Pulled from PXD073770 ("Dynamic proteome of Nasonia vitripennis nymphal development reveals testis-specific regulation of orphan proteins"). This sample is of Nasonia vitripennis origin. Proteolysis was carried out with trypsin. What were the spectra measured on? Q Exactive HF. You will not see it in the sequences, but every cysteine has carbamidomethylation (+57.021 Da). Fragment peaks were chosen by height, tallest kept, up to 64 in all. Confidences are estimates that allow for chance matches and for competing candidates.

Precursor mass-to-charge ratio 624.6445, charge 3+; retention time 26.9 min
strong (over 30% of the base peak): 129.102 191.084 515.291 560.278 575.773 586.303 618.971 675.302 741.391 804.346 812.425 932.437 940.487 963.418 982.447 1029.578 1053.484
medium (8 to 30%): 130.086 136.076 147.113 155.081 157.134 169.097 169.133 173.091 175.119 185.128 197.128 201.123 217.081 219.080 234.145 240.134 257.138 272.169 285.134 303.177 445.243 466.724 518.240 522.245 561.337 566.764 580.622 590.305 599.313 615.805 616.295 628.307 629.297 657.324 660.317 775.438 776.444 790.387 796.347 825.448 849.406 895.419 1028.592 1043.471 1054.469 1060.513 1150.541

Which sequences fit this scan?
1) DLRENLAQKEDQEQR [99%]

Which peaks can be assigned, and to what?
* 175.12 = y1
* 303.18 = y2
* 560.28 = y4
* 675.30 = y5
* 804.35 = y6
* 932.44 = y7
* 466.72 = y7++
* 1060.51 = y8
* 586.30 = y14+++
* 628.31 = b5
* 741.39 = b6
* 812.43 = b7
* 940.49 = b8
* 599.31 = b10++
* 849.41 = b14++
* 1043.47 = y8-NH3
* 522.25 = y8-NH3++
* 590.31 = b10-H2O++
* 201.12 = a2
* 618.97 = precursor-NH3+++